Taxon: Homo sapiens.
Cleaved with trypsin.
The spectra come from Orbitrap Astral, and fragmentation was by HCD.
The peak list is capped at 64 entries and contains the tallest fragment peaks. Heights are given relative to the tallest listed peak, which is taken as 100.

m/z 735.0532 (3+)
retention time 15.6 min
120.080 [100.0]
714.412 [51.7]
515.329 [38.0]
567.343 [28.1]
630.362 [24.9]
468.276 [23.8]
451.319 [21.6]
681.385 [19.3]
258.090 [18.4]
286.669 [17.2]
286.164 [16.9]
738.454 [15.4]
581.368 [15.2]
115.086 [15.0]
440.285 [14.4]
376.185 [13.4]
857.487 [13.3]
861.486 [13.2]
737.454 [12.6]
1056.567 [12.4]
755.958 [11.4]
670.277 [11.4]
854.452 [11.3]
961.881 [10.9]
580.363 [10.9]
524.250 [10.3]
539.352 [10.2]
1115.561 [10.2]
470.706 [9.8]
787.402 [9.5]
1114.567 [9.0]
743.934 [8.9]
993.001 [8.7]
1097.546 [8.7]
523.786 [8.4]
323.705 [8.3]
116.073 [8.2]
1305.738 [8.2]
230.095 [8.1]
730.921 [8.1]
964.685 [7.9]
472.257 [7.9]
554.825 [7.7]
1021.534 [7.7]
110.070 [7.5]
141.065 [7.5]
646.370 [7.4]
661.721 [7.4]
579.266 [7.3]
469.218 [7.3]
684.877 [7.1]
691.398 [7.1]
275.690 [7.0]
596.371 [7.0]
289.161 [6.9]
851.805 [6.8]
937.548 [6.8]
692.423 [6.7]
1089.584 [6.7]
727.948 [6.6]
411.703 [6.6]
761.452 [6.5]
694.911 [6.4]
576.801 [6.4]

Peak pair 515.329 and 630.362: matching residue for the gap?
The separation is 115.033, consistent with aspartate (D) at residue mass 115.027.

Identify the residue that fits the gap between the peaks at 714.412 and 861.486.
The residue matching the gap of 147.074 is phenylalanine (F), residue mass 147.068.

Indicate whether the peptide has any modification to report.
Yes, it bears a TMTpro tag on the N-terminus and carbamidomethylation on C8.

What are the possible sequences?
(tmtpro)-YVFFLDPC(cam)NLDLINR
Confidence in the match: 0.99

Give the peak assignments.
{"y2": 289.16, "y4": 515.33, "y5": 630.36, "y7": 857.49, "y9": 1114.57, "b1": 468.28, "b2": 567.34, "b3": 714.41, "b4": 861.49, "b6": 1089.58, "y9-NH3": 1097.55, "a1": 440.29, "a2": 539.35, "internal PC(cam)-CO": 230.10, "internal PC(cam)": 258.09, "internal FLD": 376.19, "immonium F": 120.08, "y9 13C": 1115.56}

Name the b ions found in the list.
b1, b2, b3, b4 and b6.

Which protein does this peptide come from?
Choline transporter-like protein 1 (SLC44A1, Q8WWI5), residues 91 to 105.

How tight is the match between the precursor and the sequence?
-4.1 ppm, based on a calculated m/z of 735.0562.

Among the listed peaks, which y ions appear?
y2, y4, y5, y7 and y9.